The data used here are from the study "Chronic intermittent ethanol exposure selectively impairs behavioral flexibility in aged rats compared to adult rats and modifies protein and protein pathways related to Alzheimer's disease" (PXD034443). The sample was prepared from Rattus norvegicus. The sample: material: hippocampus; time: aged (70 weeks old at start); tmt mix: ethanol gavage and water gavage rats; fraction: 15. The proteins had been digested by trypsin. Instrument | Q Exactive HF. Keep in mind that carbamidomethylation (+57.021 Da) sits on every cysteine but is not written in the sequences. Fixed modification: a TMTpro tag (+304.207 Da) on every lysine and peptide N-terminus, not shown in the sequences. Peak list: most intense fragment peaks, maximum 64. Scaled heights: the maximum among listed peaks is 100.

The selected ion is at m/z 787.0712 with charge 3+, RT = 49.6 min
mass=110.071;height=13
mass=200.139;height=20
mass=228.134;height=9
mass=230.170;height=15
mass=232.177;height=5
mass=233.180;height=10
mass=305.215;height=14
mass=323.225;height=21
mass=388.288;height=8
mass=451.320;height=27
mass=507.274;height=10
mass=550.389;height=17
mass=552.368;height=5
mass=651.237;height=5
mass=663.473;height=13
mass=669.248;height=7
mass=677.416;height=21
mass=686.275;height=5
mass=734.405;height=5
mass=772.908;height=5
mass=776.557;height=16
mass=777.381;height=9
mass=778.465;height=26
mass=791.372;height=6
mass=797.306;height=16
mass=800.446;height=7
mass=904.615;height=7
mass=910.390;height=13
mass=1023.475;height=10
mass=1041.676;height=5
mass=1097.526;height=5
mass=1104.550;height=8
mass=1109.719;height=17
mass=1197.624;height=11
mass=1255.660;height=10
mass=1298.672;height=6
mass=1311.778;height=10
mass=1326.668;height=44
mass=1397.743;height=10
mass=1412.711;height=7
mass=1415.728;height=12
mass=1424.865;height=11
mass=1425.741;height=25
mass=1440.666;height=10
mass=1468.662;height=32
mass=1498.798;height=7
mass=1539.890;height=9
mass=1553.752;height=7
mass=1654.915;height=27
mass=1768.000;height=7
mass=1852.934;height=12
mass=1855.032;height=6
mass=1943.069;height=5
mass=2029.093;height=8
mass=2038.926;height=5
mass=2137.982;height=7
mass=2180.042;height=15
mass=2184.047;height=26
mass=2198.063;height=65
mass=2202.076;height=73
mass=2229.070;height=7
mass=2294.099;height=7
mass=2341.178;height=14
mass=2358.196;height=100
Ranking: not identified